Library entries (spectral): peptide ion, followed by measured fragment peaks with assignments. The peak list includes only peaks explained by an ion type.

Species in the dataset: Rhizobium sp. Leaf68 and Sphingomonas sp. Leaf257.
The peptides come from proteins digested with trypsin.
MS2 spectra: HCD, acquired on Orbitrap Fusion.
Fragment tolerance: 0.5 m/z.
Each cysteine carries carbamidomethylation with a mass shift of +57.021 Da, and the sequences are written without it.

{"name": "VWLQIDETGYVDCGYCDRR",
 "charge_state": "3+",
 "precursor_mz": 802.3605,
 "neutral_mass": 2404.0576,
 "peaks": [[159.00, 10, "imm(W)"], [175.12, 10, "y1+"], [258.14, 52, "a2+"], [286.11, 100, "b2+"], [331.21, 18, "y2+"], [399.24, 14, "b3+"], [710.74, 11, "y11++ or b12++"], [761.46, 30, "y12++"], [826.06, 51, "y13++"], [883.51, 67, "y14++"], [940.06, 74, "y15++"], [986.49, 18, "y7+"], [1004.17, 66, "y16++"], [1060.58, 93, "y17++"]]}
Estimated probability: 99%